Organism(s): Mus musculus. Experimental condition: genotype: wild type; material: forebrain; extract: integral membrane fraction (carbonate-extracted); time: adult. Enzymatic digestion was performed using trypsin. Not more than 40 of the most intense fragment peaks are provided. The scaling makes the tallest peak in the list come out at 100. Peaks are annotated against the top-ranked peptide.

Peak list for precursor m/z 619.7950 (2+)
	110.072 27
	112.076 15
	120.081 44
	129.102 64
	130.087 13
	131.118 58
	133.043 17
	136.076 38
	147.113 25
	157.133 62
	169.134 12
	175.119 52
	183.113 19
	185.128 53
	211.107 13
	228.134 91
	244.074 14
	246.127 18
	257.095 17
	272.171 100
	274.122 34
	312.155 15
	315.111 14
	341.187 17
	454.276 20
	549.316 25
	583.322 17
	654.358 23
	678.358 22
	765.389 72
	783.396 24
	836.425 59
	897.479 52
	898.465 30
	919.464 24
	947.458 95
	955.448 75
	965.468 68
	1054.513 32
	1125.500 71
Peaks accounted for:
175.119 y1
549.316 y4
678.358 y5
765.389 y6
836.425 y7
965.468 y8
1125.500 y9
274.122 b2
947.458 y8-18
246.127 a2
120.081 imm F
133.043 imm C(cam)
Top hit: IC[+57.0215]T[+27.9949]ASENFLR, probability 0.90
PTMs: carbamidomethylation on C2 and formylation on T3
Chemical formula: C52H83N15O18S
Explained intensity: 37%
Backbone bonds with an ion: 7 of 9
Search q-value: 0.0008
Species: Mus musculus
Residues the ladder does not order: N7-L9